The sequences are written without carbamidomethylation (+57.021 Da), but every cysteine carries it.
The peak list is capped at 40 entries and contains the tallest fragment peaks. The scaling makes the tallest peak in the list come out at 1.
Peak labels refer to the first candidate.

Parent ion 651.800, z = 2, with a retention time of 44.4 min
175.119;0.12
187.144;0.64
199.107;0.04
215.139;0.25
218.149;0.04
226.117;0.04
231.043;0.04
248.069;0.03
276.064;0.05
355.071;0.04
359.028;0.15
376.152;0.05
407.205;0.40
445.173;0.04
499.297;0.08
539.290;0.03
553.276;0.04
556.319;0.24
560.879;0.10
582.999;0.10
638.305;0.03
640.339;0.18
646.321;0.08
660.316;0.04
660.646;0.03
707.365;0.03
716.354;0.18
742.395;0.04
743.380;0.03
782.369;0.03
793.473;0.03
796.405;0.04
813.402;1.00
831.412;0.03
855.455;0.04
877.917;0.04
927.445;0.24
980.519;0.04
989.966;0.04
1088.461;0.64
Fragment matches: 175.119 [y1 +R] | 499.297 [y4 +PVQ] | 556.319 [y5 +G] | 716.354 [y6 +C] | 813.402 [y7 +P] | 407.205 [y7(2+)] | 1088.461 [y9 +CN[Deamidated]] | 215.139 [b2 +TI] | 539.290 [y5-NH3] | 187.144 [a2] | 248.069 [internal CN[Deamidated]-CO] | 276.064 [internal CN[Deamidated]]
Candidate sequences:
- TICN[Deamidated]PCGPVQR (firm, 99%)
PTMs: deamidation on N4 | Formula: C52H87N17O18S2 | Calculated monoisotopic mass: 1301.5856 Da | Explained intensity: 68% | Cleavages seen: 6 of 10 | Protein's organism: Homo sapiens | Order not shown by the fragments: T1-I2, C3-N4, P8-Q10

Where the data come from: organism=Homo sapiens. Sample conditions: strain: NB4; material: cells; medium: RPMI-1640; method: label-free nanoLC-MS/MS, Q Exactive, Top10 HCD. The fragments were produced by HCD.